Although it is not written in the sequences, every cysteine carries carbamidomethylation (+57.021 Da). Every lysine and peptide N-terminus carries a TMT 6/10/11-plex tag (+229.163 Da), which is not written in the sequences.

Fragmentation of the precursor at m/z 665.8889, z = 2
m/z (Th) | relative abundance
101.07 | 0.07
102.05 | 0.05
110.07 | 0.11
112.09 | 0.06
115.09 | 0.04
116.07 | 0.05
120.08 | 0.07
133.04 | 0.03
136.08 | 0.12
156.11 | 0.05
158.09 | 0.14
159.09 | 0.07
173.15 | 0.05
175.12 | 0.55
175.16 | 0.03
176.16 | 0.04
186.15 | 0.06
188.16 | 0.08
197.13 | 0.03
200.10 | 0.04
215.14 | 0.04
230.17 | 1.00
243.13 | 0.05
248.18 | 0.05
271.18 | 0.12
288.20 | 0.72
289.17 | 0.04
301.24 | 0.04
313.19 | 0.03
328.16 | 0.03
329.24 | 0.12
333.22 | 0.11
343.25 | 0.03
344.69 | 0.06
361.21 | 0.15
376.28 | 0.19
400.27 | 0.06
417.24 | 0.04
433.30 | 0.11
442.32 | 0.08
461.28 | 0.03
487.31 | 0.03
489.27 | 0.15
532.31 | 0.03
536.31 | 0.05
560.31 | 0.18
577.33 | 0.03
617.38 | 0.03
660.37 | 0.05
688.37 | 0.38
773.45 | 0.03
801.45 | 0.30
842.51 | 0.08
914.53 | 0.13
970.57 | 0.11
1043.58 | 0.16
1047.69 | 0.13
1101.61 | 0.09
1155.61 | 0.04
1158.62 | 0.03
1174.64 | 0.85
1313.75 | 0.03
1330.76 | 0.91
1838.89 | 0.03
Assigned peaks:
- y1 +R, 175.12
- y2 +L, 288.20
- y3 +E, 417.24
- y7, 842.51
- y8 +Q, 970.57
- b1 +M, 361.21
- b2 +Q, 489.27
- b3 +A, 560.31
- b4 +Q, 688.37
- b5 +L, 801.45
- b6 +L, 914.53
- b7 +E, 1043.58
- y1-NH3, 158.09
- y2-NH3, 271.18
- a1, 333.22
- a2, 461.28
- a3, 532.31
- a4, 660.37
- a5, 773.45
- parent, 1330.76
- internal-AQL, 313.19
- internal-QAQ, 328.16
- immonium Q, 101.07
- immonium E, 102.05
- immonium R-NH3, 112.09
- intact tag, 230.17
Best candidate: MQAQLLELR (almost certain)
Calculated mass: 1329.7641 Da; Intensity explained: 64%; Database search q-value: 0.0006; Protein match: GRIP1-associated protein 1 (GRIPAP1, Q4V328); Protein positions: 13-21; Taxon: Homo sapiens; Observed mass: 1329.763 Da; Order not shown by the fragments: none

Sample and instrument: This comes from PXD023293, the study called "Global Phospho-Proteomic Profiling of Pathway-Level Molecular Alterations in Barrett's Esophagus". organism=Homo sapiens. Conditions of this sample: material: esophageal biopsy; multiplexed: Barrett's esophagus, paired adjacent normal and non-Barrett's control biopsies. Digestion was done with trypsin. The peptides were measured on Q Exactive HF-X. Where isotope peaks gave a fragment's charge, it was converted to its singly charged m/z.